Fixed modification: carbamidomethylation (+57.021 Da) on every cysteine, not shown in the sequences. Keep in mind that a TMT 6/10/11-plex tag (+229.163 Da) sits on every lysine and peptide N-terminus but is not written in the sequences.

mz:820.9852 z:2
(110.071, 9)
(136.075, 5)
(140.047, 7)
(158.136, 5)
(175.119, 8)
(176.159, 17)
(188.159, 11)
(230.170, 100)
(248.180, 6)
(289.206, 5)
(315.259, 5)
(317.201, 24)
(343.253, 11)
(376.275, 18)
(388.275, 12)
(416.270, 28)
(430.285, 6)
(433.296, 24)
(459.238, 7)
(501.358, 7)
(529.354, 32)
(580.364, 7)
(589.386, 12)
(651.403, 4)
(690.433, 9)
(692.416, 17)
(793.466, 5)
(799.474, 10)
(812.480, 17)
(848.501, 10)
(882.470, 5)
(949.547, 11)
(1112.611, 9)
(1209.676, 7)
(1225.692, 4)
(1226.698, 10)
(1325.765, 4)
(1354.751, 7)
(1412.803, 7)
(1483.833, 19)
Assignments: 376.275: y1 +K; 433.296: y2 +G; 589.386: y4 +GV; 690.433: y5 +T; 848.501: y7 +GT; 949.547: y8 +T; 1112.611: y9 +Y; 1225.692: y10 +L; 317.201: b1 +S; 416.270: b2 +V; 529.354: b3 +L; 692.416: b4 +Y; 793.466: b5 +T; 289.206: a1; 388.275: a2; 501.358: a3; 136.075: imm(Y); 230.170: cleaved tag
Possible sequences: {"SVLYTGTTGVGK": 0.99}
Mass error: +0.5 ppm; Bonds covered: 9 of 11; Protein: AAA+ ATPase domain-containing protein (NEMVEDRAFT_v1g175144, A7SWW2); Position in protein: 1847-1858; Species: Nematostella vectensis; Observed mass: 1639.956 Da

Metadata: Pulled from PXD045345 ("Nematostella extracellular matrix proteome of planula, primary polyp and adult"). The sample was prepared from Nematostella vectensis. Sample conditions: material: decellularized mesoglea (extracellular matrix). The proteins were cleaved with trypsin. Instrument = Q Exactive.